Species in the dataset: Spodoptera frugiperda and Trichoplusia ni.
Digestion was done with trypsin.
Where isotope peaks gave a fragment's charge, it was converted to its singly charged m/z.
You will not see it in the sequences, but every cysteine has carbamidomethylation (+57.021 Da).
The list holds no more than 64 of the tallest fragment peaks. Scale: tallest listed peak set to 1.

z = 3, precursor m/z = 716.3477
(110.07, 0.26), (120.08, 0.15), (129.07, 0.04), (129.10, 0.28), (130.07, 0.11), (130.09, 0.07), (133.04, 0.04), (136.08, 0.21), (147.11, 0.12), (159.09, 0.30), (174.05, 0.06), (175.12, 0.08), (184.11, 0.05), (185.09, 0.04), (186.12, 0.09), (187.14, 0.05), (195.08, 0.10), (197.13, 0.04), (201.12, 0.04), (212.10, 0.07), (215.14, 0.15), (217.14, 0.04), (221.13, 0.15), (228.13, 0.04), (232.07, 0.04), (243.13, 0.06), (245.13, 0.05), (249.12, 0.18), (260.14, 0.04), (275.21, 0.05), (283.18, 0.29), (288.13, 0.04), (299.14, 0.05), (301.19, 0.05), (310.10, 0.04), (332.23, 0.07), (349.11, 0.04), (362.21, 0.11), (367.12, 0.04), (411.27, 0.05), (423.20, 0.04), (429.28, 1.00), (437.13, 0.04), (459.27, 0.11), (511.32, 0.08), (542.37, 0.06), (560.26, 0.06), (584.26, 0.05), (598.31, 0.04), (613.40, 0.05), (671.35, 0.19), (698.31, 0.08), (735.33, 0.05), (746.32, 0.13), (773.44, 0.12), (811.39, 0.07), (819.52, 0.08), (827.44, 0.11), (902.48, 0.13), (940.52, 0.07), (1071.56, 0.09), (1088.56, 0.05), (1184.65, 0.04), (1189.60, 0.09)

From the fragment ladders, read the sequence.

Converting the precursor at m/z 716.3477 (3+) to neutral mass gives 2146.021 Da.

y series, C-terminal end first, starting from the mass of water plus a proton (19.018):
y1 147.11: +128.09 = K
y2 275.21: +128.10 = K
y3 332.23: +57.02 = G
y4 429.28: +97.05 = P
y5 542.37: +113.09 = L/I
y6 613.40: +71.03 = A
y7 773.44: +160.04 = C(+57.02)
y8 902.48: +129.04 = E
y9 1088.56: +186.08 = W
y10 1189.60: +101.04 = T
MH+ exceeds the last y ion by 957.43, corresponding to an unassigned stretch

b ions in order from the N-terminus, measured from a proton (1.007):
b2 212.10: +211.09 = a gap (could be N + P, in either order)
b 584.26: +372.16 = tentatively W + W
b 698.31: +114.05 = N
b 811.39: +113.08 = L/I

From b 811.39, y 1189.60 and the neutral mass: 147.05 = M(+15.99)

Partial sequence: <211.09><372.16>NLM[Oxidation]TWECALPGKK. L stands for leucine or isoleucine, which have the same mass.

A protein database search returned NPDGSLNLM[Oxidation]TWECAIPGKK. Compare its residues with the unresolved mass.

NP accounts for the 211.09 gap (calc. 211.096).
DGSL accounts for the 372.16 gap (calc. 372.164).
Calculated mass 2146.019 Da; observed 2146.021 Da.

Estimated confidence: 0.99
Peak labels: y4 (429.28); imm. W (159.09); PGK internal (283.18); y1-H2O (129.10); y8 (902.48); y1 (147.11); y7 (773.44); b2-NH3 (195.08); GK internal (186.12); y10 (1189.60); b7 (698.31); y1-NH3 (130.09); b2 (212.10); b8 (811.39); y3 (332.23); y5 (542.37); y9 (1088.56); y4-H2O (411.27); a2 (184.11); y6 (613.40); b6 (584.26); y2 (275.21); TW-CO internal (260.14); TW internal (288.13); imm. C(cam) (133.04); LN internal (228.13); b3-NH3 (310.10); SL internal (201.12); b4-NH3 (367.12); CA internal (232.07)